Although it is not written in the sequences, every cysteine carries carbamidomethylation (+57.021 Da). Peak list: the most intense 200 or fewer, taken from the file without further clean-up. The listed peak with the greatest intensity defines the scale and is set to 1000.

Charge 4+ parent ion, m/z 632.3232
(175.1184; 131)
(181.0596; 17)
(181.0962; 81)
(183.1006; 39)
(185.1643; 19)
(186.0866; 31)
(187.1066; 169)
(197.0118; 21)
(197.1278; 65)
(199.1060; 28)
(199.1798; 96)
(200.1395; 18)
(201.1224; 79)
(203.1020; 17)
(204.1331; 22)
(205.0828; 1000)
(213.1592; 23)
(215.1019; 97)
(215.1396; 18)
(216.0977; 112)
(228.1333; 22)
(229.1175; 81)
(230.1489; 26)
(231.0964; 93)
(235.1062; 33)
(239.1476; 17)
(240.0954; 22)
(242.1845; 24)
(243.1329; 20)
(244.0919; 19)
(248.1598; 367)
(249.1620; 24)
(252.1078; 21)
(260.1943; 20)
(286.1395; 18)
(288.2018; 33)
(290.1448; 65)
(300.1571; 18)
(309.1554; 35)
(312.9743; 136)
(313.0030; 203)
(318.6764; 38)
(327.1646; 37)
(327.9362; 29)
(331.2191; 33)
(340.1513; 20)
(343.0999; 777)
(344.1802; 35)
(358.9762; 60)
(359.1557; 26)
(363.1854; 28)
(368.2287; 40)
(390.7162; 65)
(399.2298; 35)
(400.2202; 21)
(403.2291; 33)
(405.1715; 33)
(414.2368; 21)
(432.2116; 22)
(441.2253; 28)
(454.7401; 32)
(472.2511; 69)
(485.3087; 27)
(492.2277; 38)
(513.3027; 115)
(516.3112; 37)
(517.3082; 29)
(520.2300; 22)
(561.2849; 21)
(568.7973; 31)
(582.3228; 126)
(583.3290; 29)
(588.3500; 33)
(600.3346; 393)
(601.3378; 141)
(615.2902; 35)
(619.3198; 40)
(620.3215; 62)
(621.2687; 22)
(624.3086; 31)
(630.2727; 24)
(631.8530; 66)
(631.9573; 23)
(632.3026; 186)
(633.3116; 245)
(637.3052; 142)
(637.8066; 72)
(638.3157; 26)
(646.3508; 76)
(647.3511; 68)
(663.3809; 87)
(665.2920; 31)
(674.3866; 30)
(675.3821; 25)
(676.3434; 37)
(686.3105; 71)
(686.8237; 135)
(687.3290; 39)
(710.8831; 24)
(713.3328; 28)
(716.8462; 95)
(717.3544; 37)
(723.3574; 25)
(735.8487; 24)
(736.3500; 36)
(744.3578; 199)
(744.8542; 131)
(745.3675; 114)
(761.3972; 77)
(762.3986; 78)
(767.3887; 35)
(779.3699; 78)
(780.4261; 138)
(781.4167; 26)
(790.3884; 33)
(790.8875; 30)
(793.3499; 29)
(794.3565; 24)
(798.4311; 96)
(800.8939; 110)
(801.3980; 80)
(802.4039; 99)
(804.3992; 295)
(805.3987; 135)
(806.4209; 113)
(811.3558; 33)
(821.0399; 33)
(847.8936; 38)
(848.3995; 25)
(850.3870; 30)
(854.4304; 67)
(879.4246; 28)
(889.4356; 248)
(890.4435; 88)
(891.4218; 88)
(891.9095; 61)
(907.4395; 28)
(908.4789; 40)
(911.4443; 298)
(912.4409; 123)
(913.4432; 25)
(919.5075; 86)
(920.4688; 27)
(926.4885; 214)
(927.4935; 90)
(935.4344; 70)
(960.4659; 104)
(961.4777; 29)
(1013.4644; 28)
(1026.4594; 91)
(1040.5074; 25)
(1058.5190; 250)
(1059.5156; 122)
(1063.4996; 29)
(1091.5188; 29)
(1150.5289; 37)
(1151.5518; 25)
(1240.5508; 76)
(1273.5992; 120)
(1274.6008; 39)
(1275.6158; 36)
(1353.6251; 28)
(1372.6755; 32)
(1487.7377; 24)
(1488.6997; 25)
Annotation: 199.1060 (b(4)-17^2+), 230.1489 (y(2)-18), 242.1845 (b(2)), 248.1598 (y(2)), 249.1620 (y(2) 13C), 286.1395 (LGD internal), 309.1554 (PTQ-18 internal), 327.1646 (PTQ internal), 359.1557 (GDVS internal), 363.1854 (y(3)), 390.7162 (b(8)-18^2+), 414.2368 (b(4)), 454.7401 (b(9)-18^2+), 485.3087 (a(5)), 492.2277 (y(4)), 513.3027 (b(5)), 568.7973 (b(11)-18^2+), 582.3228 (b(6)-18), 583.3290 (b(6)-18 13C), 600.3346 (b(6)), 601.3378 (b(6) 13C), 620.3215 (y(5)), 637.3052 (y(11)^2+), 637.8066 (y(11)^2+ 13C), 735.8487 (y(13)-17^2+), 736.3500 (y(13)-17^2+ 13C), 744.3578 (y(13)^2+), 744.8542 (y(13)^2+ 13C), 767.3887 (y(6)), 780.4261 (b(8)-18), 781.4167 (b(8)-17), 798.4311 (b(8)), 800.8939 (y(14)^2+), 801.3980 (y(14)^2+ 13C), 854.4304 (y(7)), 908.4789 (b(9)-18), 911.4443 (y(8)), 912.4409 (y(8) 13C), 913.4432 (y(8) 13C2), 926.4885 (b(9)), 927.4935 (b(9) 13C), 1040.5074 (y(9)-18), 1058.5190 (y(9)), 1059.5156 (y(9) 13C), 1273.5992 (y(11)), 1274.6008 (y(11) 13C), 1372.6755 (y(12))
Possible peptides:
- KLGDVSPTQIDVSQFGSFKEDTK, probability 99%
Formula: C111H176N28O39
Precursor error: -0.5 ppm
Cleavages seen: 17 of 22
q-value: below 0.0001
Neutral mass: 2525.264 Da

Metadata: Species in the dataset: Macaca mulatta and Rattus norvegicus. Protease for the digest: trypsin. The spectra were recorded on Q Exactive.